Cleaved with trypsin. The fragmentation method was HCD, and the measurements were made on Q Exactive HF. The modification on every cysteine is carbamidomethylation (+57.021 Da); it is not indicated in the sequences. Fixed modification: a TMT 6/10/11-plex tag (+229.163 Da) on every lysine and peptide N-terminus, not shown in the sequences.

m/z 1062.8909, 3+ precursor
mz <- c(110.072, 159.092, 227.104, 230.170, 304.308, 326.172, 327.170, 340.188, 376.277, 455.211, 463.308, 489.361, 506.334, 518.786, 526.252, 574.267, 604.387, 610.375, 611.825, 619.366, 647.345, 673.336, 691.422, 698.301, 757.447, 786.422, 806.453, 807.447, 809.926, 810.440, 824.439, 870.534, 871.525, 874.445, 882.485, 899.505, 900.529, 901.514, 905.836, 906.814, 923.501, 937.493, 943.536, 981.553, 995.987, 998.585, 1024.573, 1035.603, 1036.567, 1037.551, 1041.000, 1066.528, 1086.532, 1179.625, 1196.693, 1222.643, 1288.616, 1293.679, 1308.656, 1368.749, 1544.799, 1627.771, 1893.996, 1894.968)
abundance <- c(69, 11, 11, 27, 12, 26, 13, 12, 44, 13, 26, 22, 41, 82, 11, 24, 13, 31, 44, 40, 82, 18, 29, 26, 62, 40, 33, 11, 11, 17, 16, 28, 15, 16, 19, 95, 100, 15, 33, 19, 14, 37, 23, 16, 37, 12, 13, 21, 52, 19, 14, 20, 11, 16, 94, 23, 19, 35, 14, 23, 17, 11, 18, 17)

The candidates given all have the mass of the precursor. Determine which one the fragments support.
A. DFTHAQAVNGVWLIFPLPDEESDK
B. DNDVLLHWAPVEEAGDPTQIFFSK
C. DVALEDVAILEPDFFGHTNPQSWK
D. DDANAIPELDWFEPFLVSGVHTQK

Option B: DNDVLLHWAPVEEAGDPTQIFFSK.

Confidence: 99%
Peak annotations:
110.072  Imm-H
159.092  Imm-W
230.170  cleaved tag
326.172  PVE internal
327.170  PTQ internal
376.277  y1
455.211  PVEE internal
463.308  y2
518.786  b7^2
526.252  PVEEA internal
574.267  b3
610.375  y3
611.825  b8^2
647.345  b9^2
673.336  b4
757.447  y4
786.422  b5
809.926  b12^2
870.534  y5
874.445  b13^2
882.485  b6-NH3
899.505  b6
981.553  y6-NH3
995.987  b16^2
998.585  y6
1036.567  b7
1086.532  b18-NH3^2
1196.693  y8
1222.643  b8
1293.679  b9
1368.749  y10
1893.996  y15